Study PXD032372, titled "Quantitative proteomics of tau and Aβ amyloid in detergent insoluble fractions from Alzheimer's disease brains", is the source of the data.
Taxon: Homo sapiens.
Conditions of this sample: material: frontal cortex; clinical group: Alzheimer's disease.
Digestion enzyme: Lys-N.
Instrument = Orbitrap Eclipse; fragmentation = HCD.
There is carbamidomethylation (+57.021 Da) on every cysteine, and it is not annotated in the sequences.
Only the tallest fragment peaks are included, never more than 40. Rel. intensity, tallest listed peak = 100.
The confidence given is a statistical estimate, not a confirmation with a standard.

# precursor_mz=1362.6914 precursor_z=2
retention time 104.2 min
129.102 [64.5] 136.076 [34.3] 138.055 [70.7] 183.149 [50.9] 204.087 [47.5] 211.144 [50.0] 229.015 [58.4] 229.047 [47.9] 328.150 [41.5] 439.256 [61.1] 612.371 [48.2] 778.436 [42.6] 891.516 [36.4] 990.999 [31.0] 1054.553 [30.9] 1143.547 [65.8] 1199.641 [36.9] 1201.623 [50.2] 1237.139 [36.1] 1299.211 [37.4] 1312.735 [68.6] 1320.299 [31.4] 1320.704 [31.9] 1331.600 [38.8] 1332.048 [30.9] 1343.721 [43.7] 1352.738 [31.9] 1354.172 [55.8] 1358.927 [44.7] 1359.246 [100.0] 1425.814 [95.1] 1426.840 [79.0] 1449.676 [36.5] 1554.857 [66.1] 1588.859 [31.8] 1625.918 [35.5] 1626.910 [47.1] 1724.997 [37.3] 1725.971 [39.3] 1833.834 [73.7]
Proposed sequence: KQEIIKTTEQLIEAVNNGDFEAYA
Confidence in the match: 90%
PTMs: none
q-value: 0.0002
Protein's organism: Homo sapiens
Residues the ladder does not order: K1-I5, K6-Q10, N16-A24
Fragment annotation:
* 136.076 = imm. Y
* 612.371 = b5
* 1054.553 = b19-NH3 2+
* 1199.641 = b10
* 1312.735 = b11
* 1354.172 = p-NH3 2+
* 1425.814 = b12
* 1554.857 = b13
* 1625.918 = b14
* 1626.910 = b14 M+1
* 1724.997 = b15